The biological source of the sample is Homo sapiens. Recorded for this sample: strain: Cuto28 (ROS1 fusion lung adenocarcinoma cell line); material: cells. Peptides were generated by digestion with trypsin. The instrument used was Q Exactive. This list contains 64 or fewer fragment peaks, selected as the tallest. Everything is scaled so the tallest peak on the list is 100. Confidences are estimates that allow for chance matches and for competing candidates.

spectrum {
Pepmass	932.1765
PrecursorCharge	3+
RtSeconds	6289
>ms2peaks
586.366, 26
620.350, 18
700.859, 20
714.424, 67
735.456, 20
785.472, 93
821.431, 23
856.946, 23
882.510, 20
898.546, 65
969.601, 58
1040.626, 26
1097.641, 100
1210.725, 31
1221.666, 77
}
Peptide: (ac)-AAPAPGLISVFSSSQELGAALAQLVAQR
Est. probability: 90%
Mods: acetylation on the N-terminus
Elemental formula: C124H204N34O39
Theoretical neutral mass: 2793.5025 Da
Precursor error: +1.9 ppm
Intensity explained: 75%
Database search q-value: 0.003
Source protein: 6-phosphogluconolactonase (PGLS, O95336)
Species: Homo sapiens
Matched peaks: 1097.641 is y11, 785.472 is y7, 1221.666 is y24²⁺, 714.424 is y6, 898.546 is y8, 1210.725 is y12, 1040.626 is y10, 586.366 is y5, 620.350 is b7